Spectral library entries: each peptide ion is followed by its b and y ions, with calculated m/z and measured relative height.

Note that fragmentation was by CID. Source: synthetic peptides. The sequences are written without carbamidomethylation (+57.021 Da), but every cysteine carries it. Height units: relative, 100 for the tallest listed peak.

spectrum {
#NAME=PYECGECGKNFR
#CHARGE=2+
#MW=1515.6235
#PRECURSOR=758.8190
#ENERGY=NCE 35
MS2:
1419.578 9% (y11)
1342.519 14% (b11)
1256.515 57% (y10)
1195.451 7% (b10)
1127.472 100% (y9)
1081.408 31% (b9)
967.441 90% (y8)
953.313 3% (b8)
910.420 25% (y7)
896.291 12% (b7)
781.377 85% (y6)
736.261 62% (b6)
710.293 92% (y11++)
671.763 3% (b11++)
628.761 73% (y10++)
621.347 41% (y5)
607.218 6% (b5)
598.229 1% (b10++)
564.325 52% (y4)
564.240 52% (y9++)
550.197 16% (b4)
541.208 1% (b9++)
484.224 2% (y8++)
436.230 45% (y3)
391.192 7% (y6++)
390.166 29% (b3)
322.187 15% (y2)
261.123 23% (b2)
}

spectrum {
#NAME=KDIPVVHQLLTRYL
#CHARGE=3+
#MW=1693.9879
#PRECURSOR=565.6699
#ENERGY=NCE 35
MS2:
1338.789 1% (y11)
1244.736 1% (b11)
1241.736 1% (y10)
1143.688 1% (b10)
1142.668 1% (y9)
1043.600 3% (y8)
1030.604 1% (b9)
917.520 1% (b8)
906.541 9% (y7)
789.462 8% (b7)
783.954 53% (y13++)
782.454 100% (b13++)
778.482 15% (y6)
726.440 17% (y12++)
700.922 13% (b12++)
669.898 36% (y11++)
665.398 18% (y5)
652.403 6% (b6)
622.872 1% (b11++)
621.372 1% (y10++)
572.348 2% (b10++)
571.838 1% (y9++)
553.334 13% (b5)
552.314 9% (y4)
522.303 29% (y8++)
515.806 7% (b9++)
459.264 14% (b8++)
454.266 2% (b4)
453.774 2% (y7++)
451.266 11% (y3)
395.235 6% (b7++)
389.745 1% (y6++)
357.213 4% (b3)
333.203 1% (y5++)
295.165 3% (y2)
277.171 1% (b5++)
244.129 2% (b2)
226.137 2% (y3++)
179.110 1% (b3++)
}

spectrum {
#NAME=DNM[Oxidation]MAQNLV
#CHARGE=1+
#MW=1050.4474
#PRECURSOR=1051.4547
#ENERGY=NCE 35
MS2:
936.428 4% (y8)
934.376 100% (b8)
822.385 4% (y7)
821.292 12% (b7)
707.249 8% (b6)
675.349 1% (y6)
579.190 4% (b5)
544.309 2% (y5)
508.153 2% (b4)
473.272 2% (y4)
377.113 1% (b3)
345.213 1% (y3)
}

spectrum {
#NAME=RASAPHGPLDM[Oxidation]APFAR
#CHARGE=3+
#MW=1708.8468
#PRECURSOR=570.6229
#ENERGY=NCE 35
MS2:
1324.647 1% (y12)
1227.594 1% (y11)
1220.584 1% (b12)
1149.547 1% (b11)
1090.535 16% (y10)
1033.514 15% (y9)
1002.512 1% (b10)
936.461 7% (y8)
887.485 1% (b9)
823.377 33% (y7)
777.380 6% (y15++)
774.401 1% (b8)
768.375 8% (b15++)
732.856 8% (b14++)
708.350 40% (y6)
698.346 1% (y13++)
677.348 34% (b7)
662.827 5% (y12++)
659.322 2% (b13++)
620.326 100% (b6)
614.301 2% (y11++)
610.796 12% (b12++)
575.277 5% (b11++)
561.314 31% (y5)
517.260 33% (y9++)
501.759 62% (b10++)
490.277 35% (y4)
483.267 21% (b5)
468.734 2% (y8++)
444.246 22% (b9++)
393.224 2% (y3)
387.704 12% (b8++)
386.215 23% (b4)
354.679 1% (y6++)
339.178 27% (b7++)
315.178 2% (b3)
310.667 34% (b6++)
281.161 1% (y5++)
246.156 2% (y2)
245.642 1% (y4++)
242.137 1% (b5++)
228.146 1% (b2)
197.116 1% (y3++)
175.119 3% (y1)
}

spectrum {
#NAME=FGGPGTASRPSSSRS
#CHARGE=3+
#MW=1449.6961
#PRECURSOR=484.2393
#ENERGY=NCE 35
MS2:
1015.496 1% (b11)
831.411 1% (b9)
675.310 1% (b8)
673.334 1% (b14++)
652.321 66% (y14++)
623.810 66% (y13++)
620.300 7% (y6)
595.300 44% (y12++)
595.283 44% (b13++)
588.278 13% (b7)
551.767 9% (b12++)
546.773 40% (y11++)
523.247 1% (y5)
518.263 30% (y10++)
517.241 3% (b6)
508.251 1% (b11++)
467.739 46% (y9++)
464.735 1% (b10++)
436.215 1% (y4)
432.220 24% (y8++)
416.209 100% (b9++)
416.193 100% (b5)
388.704 5% (y7++)
359.171 3% (b4)
349.183 1% (y3)
310.654 2% (y6++)
262.151 13% (y2)
262.127 13% (y5++)
262.119 13% (b3)
205.097 15% (b2)
175.095 1% (y3++)
}

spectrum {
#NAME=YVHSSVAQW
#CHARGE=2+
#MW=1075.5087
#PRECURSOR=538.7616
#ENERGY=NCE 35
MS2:
913.453 1% (y8)
872.426 100% (b8)
814.384 1% (y7)
744.367 26% (b7)
677.325 4% (y6)
673.330 15% (b6)
590.293 1% (y5)
574.262 2% (b5)
503.261 2% (y4)
487.230 2% (b4)
457.230 1% (y8++)
436.717 15% (b8++)
404.193 8% (y3)
400.198 5% (b3)
372.687 1% (b7++)
337.169 1% (b6++)
333.156 13% (y2)
287.635 1% (b5++)
263.139 1% (b2)
244.119 1% (b4++)
205.097 38% (y1)
}

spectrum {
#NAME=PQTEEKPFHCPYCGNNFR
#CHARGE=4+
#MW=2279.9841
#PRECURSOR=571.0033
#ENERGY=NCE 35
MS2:
1254.557 1% (b10)
1187.472 1% (y9)
1094.526 1% (b9)
1053.943 1% (b17++)
1028.444 5% (y16++)
1027.441 9% (y8)
980.409 1% (b16++)
957.468 2% (b8)
930.389 8% (y7)
923.388 4% (b15++)
913.398 5% (y14++)
866.366 8% (b14++)
848.877 3% (y13++)
837.856 9% (b13++)
810.399 3% (b7)
784.830 78% (y12++)
767.325 89% (y6)
757.840 61% (b12++)
736.303 8% (y11++)
728.651 68% (y17+++)
713.346 15% (b6)
702.965 6% (b17+++)
685.965 52% (y16+++)
676.309 11% (b11++)
662.769 12% (y10++)
653.942 16% (b16+++)
652.282 3% (y15+++)
627.782 54% (b10++)
609.268 44% (y14+++)
607.295 100% (y5)
594.240 25% (y9++)
585.251 22% (b5)
558.906 74% (b13+++)
550.273 57% (y4)
547.767 47% (b9++)
523.556 25% (y12+++)
514.224 60% (y8++)
505.563 32% (b12+++)
491.205 6% (y11+++)
465.698 4% (y7++)
456.209 23% (b4)
451.208 15% (b11+++)
442.182 6% (y10+++)
436.230 21% (y3)
418.857 23% (b10+++)
384.166 19% (y6++)
365.514 2% (b9+++)
357.177 2% (b6++)
327.166 8% (b3)
322.187 9% (y2)
304.151 4% (y5++)
226.119 16% (b2)
175.119 6% (y1)
}

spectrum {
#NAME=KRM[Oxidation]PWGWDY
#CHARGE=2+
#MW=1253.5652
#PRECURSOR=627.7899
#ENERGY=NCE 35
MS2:
1126.477 3% (y8)
1073.499 5% (b8)
970.376 2% (y7)
958.472 2% (b7)
823.341 6% (y6)
772.392 4% (b6)
726.288 1% (y5)
715.371 7% (b5)
563.742 1% (y8++)
540.209 1% (y4)
537.253 100% (b8++)
483.187 2% (y3)
479.739 13% (b7++)
432.239 3% (b3)
386.700 1% (b6++)
358.189 1% (b5++)
297.108 5% (y2)
285.203 4% (b2)
265.149 1% (b4++)
182.081 2% (y1)
}

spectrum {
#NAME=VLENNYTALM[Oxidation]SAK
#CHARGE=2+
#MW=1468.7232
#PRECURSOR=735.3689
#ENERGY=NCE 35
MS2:
1370.662 2% (y12)
1323.625 11% (b12)
1257.578 66% (y11)
1252.588 9% (b11)
1165.556 30% (b10)
1128.535 84% (y10)
1018.520 16% (b9)
1014.492 42% (y9)
905.436 15% (b8)
900.450 100% (y8)
834.399 7% (b7)
685.835 22% (y12++)
636.339 91% (y6)
629.293 92% (y11++)
570.288 32% (b5)
565.301 73% (y5)
564.771 7% (y10++)
456.245 14% (b4)
452.217 73% (y4)
450.728 3% (y8++)
369.197 1% (y7++)
342.202 12% (b3)
305.182 37% (y3)
218.150 2% (y2)
213.160 6% (b2)
}

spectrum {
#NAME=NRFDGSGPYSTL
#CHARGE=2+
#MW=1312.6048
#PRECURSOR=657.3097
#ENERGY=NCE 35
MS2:
1199.569 1% (y11)
1182.517 5% (b11)
1081.470 51% (b10)
1043.468 18% (y10)
994.438 100% (b9)
896.400 12% (y9)
831.374 4% (b8)
781.373 22% (y8)
734.322 36% (b7)
724.351 9% (y7)
677.300 38% (b6)
637.319 33% (y6)
591.762 85% (b11++)
590.268 11% (b5)
580.298 28% (y5)
541.239 31% (b10++)
533.247 33% (b4)
497.723 28% (b9++)
418.220 13% (b3)
416.191 5% (b8++)
339.154 1% (b6++)
320.182 16% (y3)
271.151 15% (b2)
233.150 25% (y2)
}

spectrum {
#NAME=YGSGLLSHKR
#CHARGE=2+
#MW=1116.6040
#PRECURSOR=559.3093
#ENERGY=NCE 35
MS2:
954.548 6% (y9)
943.500 27% (b9)
897.526 6% (y8)
815.405 9% (b8)
810.494 13% (y7)
753.473 12% (y6)
678.346 3% (b7)
640.389 65% (y5)
591.314 5% (b6)
527.305 100% (y4)
478.230 48% (b5)
477.778 48% (y9++)
472.253 8% (b9++)
449.267 42% (y8++)
440.273 34% (y3)
408.206 1% (b8++)
405.751 17% (y7++)
377.240 6% (y6++)
365.146 4% (b4)
308.124 3% (b3)
303.214 13% (y2)
221.092 4% (b2)
175.119 15% (y1)
}